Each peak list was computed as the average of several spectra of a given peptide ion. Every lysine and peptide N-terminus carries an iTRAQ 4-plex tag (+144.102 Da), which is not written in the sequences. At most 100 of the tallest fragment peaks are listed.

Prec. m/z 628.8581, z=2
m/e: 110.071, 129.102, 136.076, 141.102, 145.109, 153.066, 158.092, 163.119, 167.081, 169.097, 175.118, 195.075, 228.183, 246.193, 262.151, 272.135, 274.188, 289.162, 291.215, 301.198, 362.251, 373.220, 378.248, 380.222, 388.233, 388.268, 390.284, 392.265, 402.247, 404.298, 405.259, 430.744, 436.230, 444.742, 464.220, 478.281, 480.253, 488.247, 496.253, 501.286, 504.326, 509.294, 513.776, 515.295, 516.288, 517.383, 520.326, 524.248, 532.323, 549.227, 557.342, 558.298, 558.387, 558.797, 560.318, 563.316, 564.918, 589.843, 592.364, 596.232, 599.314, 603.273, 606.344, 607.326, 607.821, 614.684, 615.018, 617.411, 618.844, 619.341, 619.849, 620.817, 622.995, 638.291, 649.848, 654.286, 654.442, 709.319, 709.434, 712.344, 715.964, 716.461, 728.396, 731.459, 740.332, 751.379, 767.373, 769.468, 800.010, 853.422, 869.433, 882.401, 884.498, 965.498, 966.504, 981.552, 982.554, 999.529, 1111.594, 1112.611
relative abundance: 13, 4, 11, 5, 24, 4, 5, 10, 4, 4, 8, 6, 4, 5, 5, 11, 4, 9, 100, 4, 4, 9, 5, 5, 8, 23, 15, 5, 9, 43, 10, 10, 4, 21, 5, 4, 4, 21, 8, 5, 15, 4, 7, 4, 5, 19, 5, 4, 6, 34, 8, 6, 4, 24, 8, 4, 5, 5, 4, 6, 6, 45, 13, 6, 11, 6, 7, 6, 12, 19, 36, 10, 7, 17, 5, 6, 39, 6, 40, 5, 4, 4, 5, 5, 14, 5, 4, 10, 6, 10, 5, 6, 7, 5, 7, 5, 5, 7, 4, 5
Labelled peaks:
y1 291.22
y2 404.30
y3 517.38
y4 654.44
y5 769.47
y6 884.50
y7 999.53
b2 373.22
b3 488.25
b4 603.27
b5 740.33
b6 853.42
b7 966.50
y1-NH3 274.19
a5 712.34
prec-H2O²⁺ 619.85
imm(H) 110.07
whole tag 145.11
Rank 1: IDDDHLIK - high, 99%
Modified residues: only the fixed ones
Calculated monoisotopic mass: 1255.7016 Da
Backbone bonds with an ion: 7 of 7
Order not shown by the fragments: none

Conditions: Organism of origin: Plasmodium falciparum. Fragmentation: HCD.